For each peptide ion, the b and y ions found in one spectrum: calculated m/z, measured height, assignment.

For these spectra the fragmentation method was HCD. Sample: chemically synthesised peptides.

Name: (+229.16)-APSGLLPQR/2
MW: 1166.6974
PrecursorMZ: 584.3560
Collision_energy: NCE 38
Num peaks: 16
175.119 509 y1
301.207 999 b1
303.178 20 y2
398.260 20 b2
400.230 230 y3
434.256 30 y8(2+)
485.292 30 b3
513.314 50 y4
542.314 140 b4
626.398 20 y5
655.398 380 b5
683.420 50 y6
768.482 310 b6
770.452 60 y7
867.505 569 y8
993.593 50 b8

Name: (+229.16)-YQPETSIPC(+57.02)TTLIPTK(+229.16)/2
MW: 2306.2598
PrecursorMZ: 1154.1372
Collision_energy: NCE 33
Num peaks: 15
376.276 130 y1
393.234 150 b1
477.323 20 y2
521.292 340 b2
574.376 999 y3
687.460 100 y4
747.387 60 b4
800.544 30 y5
848.435 50 b5
901.592 20 y6
935.467 150 b6
1048.551 300 b7
1259.723 110 y9
1620.814 10 b12
1733.898 20 b13

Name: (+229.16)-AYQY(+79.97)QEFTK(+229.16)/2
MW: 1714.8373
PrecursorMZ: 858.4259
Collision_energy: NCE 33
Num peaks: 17
301.207 999 b1
376.276 809 y1
464.271 619 b2
477.323 500 y2
592.329 480 b3
624.392 529 y3
708.326 40 y8(2+)
753.434 320 y4
835.359 240 b4
881.493 280 y5
963.417 230 b5
1092.460 410 b6
1124.523 280 y6
1239.528 200 b7
1252.581 110 y7
1340.576 120 b8
1415.645 360 y8

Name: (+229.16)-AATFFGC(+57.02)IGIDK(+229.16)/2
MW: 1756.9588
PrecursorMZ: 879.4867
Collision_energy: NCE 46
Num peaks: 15
301.207 999 b1
372.244 819 b2
376.276 799 y1
473.292 739 b3
491.303 160 y2
604.387 50 y3
620.361 380 b4
661.408 150 y4
767.429 160 b5
774.492 40 y5
824.450 160 b6
934.523 30 y6
984.481 110 b7
991.544 30 y7
1138.613 30 y8

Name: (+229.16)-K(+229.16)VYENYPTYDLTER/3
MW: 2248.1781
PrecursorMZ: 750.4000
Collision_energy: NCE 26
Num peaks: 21
175.119 200 y1
294.218 50 b1(2+)
343.752 100 b2(2+)
425.284 150 b3(2+)
489.805 250 b4(2+)
497.746 250 y8(2+)
518.293 450 y4
546.826 500 b5(2+)
628.358 999 b6(2+)
727.408 150 b8(2+)
796.384 100 y6
866.453 649 b10(2+)
897.431 100 y7
922.995 100 b11(2+)
994.484 699 y8
1038.041 150 b13(2+)
1092.645 100 b5
1157.547 100 y9
1255.709 150 b6
1271.590 100 y10
1400.633 50 y11

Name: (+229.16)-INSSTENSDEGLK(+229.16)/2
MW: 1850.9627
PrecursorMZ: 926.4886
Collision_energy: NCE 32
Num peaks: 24
343.254 779 b1
376.276 949 y1
457.297 420 b2
489.360 160 y2
544.329 250 b3
546.381 739 y3
631.361 250 b4
675.424 999 y4
732.409 180 b5
790.451 160 y5
861.452 340 b6
877.483 250 y6
975.494 250 b7
991.526 330 y7
1062.526 90 b8
1120.568 160 y8
1177.553 719 b9
1221.616 160 y9
1306.596 250 b10
1308.648 190 y10
1363.617 170 b11
1395.680 180 y11
1476.702 180 b12
1509.723 380 y12

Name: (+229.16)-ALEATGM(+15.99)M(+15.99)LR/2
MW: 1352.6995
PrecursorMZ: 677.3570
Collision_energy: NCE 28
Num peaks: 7
175.119 500 y1
301.207 999 b1
414.291 500 b2
543.334 999 b3
614.371 749 b4
715.419 250 b5
811.380 250 y7

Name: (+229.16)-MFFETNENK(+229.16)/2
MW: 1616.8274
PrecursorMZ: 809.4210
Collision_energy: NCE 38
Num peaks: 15
361.211 999 b1
376.276 420 y1
490.319 410 y2
508.279 699 b2
619.361 150 y3
655.348 270 b3
733.404 240 y4
784.390 470 b4
834.452 330 y5
885.438 200 b5
963.494 140 y6
999.481 90 b6
1110.563 160 y7
1128.523 120 b7
1257.631 180 y8

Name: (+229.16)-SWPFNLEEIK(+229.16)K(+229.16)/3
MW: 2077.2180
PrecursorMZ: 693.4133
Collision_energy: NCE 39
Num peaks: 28
317.202 999 b1
367.270 70 y2(2+)
376.276 460 y1
423.812 130 y3(2+)
488.334 150 y4(2+)
503.282 739 b2
552.855 80 y5(2+)
600.334 20 b3
609.397 80 y6(2+)
666.419 110 y7(2+)
733.534 210 y2
739.953 120 y8(2+)
747.403 170 b4
788.479 579 y9(2+)
846.618 140 y3
851.982 40 b10(2+)
861.446 280 b5
881.519 80 y10(2+)
974.530 90 b6
975.660 140 y4
1103.572 100 b7
1104.703 160 y5
1217.787 80 y6
1232.615 120 b8
1331.830 70 y7
1345.699 50 b9
1478.898 60 y8
1575.951 50 y9

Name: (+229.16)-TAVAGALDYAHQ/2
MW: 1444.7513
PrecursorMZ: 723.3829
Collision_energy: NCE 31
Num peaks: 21
147.076 120 y1
284.135 999 y2
331.218 80 b1
355.172 190 y3
402.255 110 b2
501.323 180 b3
518.236 140 y4
572.361 130 b4
629.382 80 b5
633.263 40 y5
650.348 230 b11(2+)
700.419 190 b6
746.347 20 y6
813.503 80 b7
874.405 20 y8
928.530 360 b8
945.442 20 y9
1044.511 10 y10
1091.593 150 b9
1115.548 10 y11
1162.631 330 b10

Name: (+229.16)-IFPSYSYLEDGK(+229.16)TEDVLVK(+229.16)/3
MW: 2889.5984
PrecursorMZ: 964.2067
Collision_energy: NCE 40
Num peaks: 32
343.254 999 b1
344.252 110 y4(2+)
376.276 619 y1
475.344 270 y2
490.323 629 b2
588.428 200 y3
674.407 100 b4
687.497 280 y4
695.440 40 y8(2+)
723.950 310 y9(2+)
781.464 70 y10(2+)
802.524 100 y5
837.471 90 b5
845.985 40 y11(2+)
902.527 20 y12(2+)
924.503 120 b6
930.003 30 b12(2+)
931.566 80 y6
984.059 30 y13(2+)
1027.575 40 y14(2+)
1032.614 110 y7
1087.566 100 b7
1102.562 170 b15(2+)
1152.096 40 b16(2+)
1152.622 40 y16(2+)
1200.650 60 b8
1201.149 80 y17(2+)
1208.638 50 b17(2+)
1274.683 60 y18(2+)
1329.693 50 b9
1444.720 80 b10
1446.893 40 y9

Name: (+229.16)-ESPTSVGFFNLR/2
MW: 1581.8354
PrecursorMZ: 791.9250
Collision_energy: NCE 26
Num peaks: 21
175.119 539 y1
288.203 90 y2
359.213 999 b1
402.246 60 y3
446.245 899 b2
549.314 80 y4
612.822 50 y11(2+)
644.345 150 b4
696.383 100 y5
731.377 260 b5
753.404 340 y6
830.446 400 b6
852.473 80 y7
887.467 230 b7
939.505 180 y8
1034.536 280 b8
1137.605 899 y10
1181.604 180 b9
1224.637 929 y11
1295.647 180 b10
1408.731 270 b11

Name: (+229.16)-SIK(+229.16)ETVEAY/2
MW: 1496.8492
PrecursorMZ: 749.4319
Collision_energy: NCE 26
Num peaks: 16
182.081 30 y1
253.118 20 y2
317.202 30 b1
430.286 20 b2
458.797 100 b4(2+)
509.321 140 b5(2+)
558.855 340 b6(2+)
623.376 999 b7(2+)
658.895 959 b8(2+)
787.544 10 b3
916.587 10 b4
1017.634 10 b5
1068.578 20 y7
1116.703 20 b6
1181.661 20 y8
1245.745 10 b7